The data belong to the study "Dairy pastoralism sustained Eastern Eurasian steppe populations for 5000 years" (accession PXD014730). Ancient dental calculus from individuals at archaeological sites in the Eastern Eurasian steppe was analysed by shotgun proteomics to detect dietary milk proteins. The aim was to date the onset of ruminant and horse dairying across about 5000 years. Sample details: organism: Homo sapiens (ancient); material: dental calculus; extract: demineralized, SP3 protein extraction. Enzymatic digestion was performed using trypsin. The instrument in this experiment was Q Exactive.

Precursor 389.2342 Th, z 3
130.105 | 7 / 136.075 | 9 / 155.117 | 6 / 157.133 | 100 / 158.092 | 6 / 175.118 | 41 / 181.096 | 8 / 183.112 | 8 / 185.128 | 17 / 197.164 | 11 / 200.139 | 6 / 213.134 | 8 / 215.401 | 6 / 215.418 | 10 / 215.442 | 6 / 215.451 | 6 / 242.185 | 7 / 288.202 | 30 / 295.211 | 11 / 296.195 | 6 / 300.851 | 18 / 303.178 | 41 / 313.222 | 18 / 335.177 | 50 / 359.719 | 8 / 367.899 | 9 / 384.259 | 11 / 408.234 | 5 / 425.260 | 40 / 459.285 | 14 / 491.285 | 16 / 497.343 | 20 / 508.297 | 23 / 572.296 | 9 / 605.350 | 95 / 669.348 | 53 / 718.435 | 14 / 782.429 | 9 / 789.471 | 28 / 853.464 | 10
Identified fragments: a2 at 157.133 | y1-NH3 at 158.092 | y1 at 175.118 | b2 at 185.128 | int. KA at 200.139 | y3²⁺ at 213.134 | int. LK at 242.185 | y2 at 288.202 | b3-H2O at 295.211 | b3-NH3 at 296.195 | y5-CH4SO²⁺ at 303.178 | b3 at 313.222 | y5²⁺ at 335.177 | precursor-CH4SO³⁺ at 367.899 | b4 at 384.259 | y3-NH3 at 408.234 | y3 at 425.260 | y8-CH4SO²⁺ at 459.285 | y8²⁺ at 491.285 | b5 at 497.343 | y4-CH4SO at 508.297 | y4 at 572.296 | y5-CH4SO at 605.350 | y5 at 669.348 | y6-CH4SO at 718.435 | y6 at 782.429 | y7-CH4SO at 789.471 | y7 at 853.464
Proposed sequence: ALKALPM[Oxidation]HIR [99%]
Mods: oxidation on M7
Chemical formula: C52H92N16O12S
Intensity explained: 87%
Cleavages seen: 8 of 9
Observed mass: 1164.681 Da
Stretches of unproven order: A1-L2